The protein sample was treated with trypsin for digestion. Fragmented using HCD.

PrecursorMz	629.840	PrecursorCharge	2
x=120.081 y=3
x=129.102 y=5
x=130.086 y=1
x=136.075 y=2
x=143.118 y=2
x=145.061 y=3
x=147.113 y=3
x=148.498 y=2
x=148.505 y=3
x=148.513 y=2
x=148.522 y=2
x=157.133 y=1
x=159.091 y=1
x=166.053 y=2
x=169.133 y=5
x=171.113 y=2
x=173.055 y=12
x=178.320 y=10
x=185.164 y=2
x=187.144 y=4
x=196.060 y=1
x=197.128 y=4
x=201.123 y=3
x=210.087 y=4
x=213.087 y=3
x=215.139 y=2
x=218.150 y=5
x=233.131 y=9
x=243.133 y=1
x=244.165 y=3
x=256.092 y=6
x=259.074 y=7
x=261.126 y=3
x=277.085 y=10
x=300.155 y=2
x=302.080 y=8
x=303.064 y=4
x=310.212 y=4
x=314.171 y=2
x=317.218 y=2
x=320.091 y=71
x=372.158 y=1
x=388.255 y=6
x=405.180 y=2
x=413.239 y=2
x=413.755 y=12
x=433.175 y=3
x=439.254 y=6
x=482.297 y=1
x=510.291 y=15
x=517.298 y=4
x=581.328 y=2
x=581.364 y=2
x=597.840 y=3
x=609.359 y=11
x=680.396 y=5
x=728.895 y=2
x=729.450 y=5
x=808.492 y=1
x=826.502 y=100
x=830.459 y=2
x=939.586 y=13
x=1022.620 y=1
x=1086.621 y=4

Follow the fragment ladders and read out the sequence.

The 2+ precursor at m/z 629.840 corresponds to a neutral mass of 1257.665 Da.

y ions, from the C-terminus, starting at water plus a proton (19.018):
y1 147.113: +128.095 = K
y2 218.150: +71.037 = A
y3 317.218: +99.068 = V
y4 388.255: +71.037 = A
y5 517.298: +129.043 = E
y7 729.450: +212.152 = possibly L/I + V (order not shown)
y8 826.502: +97.052 = P
y9 939.586: +113.084 = L/I
y10 1086.621: +147.035 = M(+15.99)
Intact peptide (MH+) less the final y ion: 172.05 = possibly D + G (order not shown)

b ladder as read from the N-terminus, with a proton (1.007) as the base:
b(n) 173.055: +172.048 = possibly D + G (order not shown)
b(n) 320.091: +147.036 = M(+15.99)
b(n) 433.175: +113.084 = L/I

Reading, N- to C-terminus: [gap 172.048]M[+15.9949]LP[gap 212.152]EAVAK (unresolved stretches are given as masses). Read L as L or I.

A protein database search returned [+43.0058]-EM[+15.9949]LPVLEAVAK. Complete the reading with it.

172.048 = [+43.0058]-E (calculated 172.048)
212.152 = VL (calculated 212.152)
Whole peptide: calculated 1257.664 Da, measured 1257.665.

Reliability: good, 90%
Peaks accounted for: 826.502 y_8; 320.091 b_2; 510.291 internal PVLEA; 939.586 y_9; 413.755 y_8²⁺; 173.055 b_1; 609.359 internal PVLEAV; 233.131 internal M[+15.9949]L-CO; 302.080 b_2-H2O; 256.092 b_2-CH4SO; 388.255 y_4; 439.254 internal PVLE; 729.450 y_7; 129.102 y_1-H2O; 169.133 internal PV-CO; 218.150 y_2; 517.298 y_5; 197.128 internal PV; 310.212 internal LPV; 1086.621 y_10; 433.175 b_3; 147.113 y_1; 201.123 y_2-NH3; 261.126 internal M[+15.9949]L; 597.840 precursor-CH4SO²⁺; 145.061 a_1; 413.239 internal VLEA; 300.155 internal EAV; 314.171 internal LEA; 317.218 y_3; 405.180 a_3; 143.118 internal AV-CO; 171.113 internal AV; 215.139 internal LE-CO; 808.492 y_8-H2O; 243.133 internal LE; 130.086 y_1-NH3; 1022.620 y_10-CH4SO